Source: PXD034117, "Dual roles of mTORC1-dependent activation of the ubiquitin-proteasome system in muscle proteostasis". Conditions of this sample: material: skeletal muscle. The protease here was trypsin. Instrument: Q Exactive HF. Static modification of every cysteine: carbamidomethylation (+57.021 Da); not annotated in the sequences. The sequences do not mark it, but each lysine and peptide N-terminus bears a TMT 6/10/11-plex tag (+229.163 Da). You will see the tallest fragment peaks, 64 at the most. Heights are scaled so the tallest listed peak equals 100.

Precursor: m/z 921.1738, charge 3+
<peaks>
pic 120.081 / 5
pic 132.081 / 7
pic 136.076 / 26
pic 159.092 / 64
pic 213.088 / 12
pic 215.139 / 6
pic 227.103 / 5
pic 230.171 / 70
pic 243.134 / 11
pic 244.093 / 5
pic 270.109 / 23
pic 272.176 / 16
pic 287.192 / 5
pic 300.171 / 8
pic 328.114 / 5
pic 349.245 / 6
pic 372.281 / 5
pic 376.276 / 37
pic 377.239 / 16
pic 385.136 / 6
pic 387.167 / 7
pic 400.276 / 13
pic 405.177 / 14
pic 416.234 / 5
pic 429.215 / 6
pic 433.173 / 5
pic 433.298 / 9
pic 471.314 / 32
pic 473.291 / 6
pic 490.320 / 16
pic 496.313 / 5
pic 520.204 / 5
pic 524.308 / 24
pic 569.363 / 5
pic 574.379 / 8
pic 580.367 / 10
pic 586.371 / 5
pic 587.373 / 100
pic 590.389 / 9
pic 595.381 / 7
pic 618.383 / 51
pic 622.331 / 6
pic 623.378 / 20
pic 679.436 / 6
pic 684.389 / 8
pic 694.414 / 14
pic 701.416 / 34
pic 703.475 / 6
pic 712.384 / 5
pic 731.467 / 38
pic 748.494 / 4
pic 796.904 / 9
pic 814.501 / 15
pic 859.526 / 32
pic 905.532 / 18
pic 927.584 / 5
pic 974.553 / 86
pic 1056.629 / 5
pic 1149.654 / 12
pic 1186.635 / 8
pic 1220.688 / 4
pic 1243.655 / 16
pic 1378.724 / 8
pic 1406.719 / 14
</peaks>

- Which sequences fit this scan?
  GLAFIQDPDGYWIEILNPNK
ID confidence: 99%

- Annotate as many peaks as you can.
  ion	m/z
F immonium	120.081
Y immonium	136.076
W immonium	159.092
internal DP	213.088
internal IE-CO	215.139
intact tag	230.171
internal IE	243.134
internal QD	244.093
internal PDG	270.109
internal WI-CO	272.176
b1	287.192
internal WI	300.171
internal DPD	328.114
a2	372.281
y1	376.276
internal DPDG	385.136
b2	400.276
internal WIE	429.215
internal PDGY	433.173
b3	471.314
y2-NH3	473.291
y2	490.320
y3-H2O	569.363
y3	587.373
a4	590.389
b4	618.383
y4-NH3	684.389
y4	701.416
a5	703.475
b5	731.467
y5	814.501
b6	859.526
y6	927.584
b7	974.553
y7	1056.629
b9	1186.635
b10	1243.655
a11	1378.724
b11	1406.719